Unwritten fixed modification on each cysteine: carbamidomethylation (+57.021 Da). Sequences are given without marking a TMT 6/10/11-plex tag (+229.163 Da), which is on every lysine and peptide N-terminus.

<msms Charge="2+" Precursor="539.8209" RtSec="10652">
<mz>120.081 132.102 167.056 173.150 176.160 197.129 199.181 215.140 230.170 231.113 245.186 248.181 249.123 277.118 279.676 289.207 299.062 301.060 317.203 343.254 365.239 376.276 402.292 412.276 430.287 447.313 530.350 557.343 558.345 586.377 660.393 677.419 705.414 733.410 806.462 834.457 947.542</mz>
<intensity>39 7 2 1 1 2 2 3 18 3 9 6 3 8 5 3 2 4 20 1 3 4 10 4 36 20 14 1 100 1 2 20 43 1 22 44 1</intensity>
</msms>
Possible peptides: {"SLQFELI": "99%"}
Chemical formula: C48[13C]4H84N9[15N]O14 | Monoisotopic mass: 1077.6273 Da | Precursor mass error: -0.1 ppm | Explained intensity: 86% | From protein: General transcription factor 3C polypeptide 3 (GTF3C3, Q9Y5Q9) | Organism: Homo sapiens | Observed mass: 1077.627 Da | Termini: one end was not made by the enzyme | Order not shown by the fragments: none
Assignments: imm. F 120.08 | y1 132.10 | intact tag 230.17 | y2 245.19 | internal FE-CO 249.12 | internal FE 277.12 | a1 289.21 | b1 317.20 | a2 402.29 | b2-H2O 412.28 | b2 430.29 | a3 530.35 | b3 558.35 | a4 677.42 | b4 705.41 | a5 806.46 | b5 834.46 | b6 947.54

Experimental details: In terms of species, the sample is from Homo sapiens. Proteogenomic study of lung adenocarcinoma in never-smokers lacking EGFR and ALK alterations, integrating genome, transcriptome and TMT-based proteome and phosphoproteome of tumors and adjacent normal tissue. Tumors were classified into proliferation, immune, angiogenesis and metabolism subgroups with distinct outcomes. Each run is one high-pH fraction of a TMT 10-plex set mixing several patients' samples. Sample details: material: lung tissue; clinical group: never-smoker lung adenocarcinoma without EGFR or ALK alteration; extract: tryptic peptides, high-pH reversed-phase fraction, global proteome; fraction: 1. The digest was prepared with trypsin. Instrument = Q Exactive; fragmentation = HCD.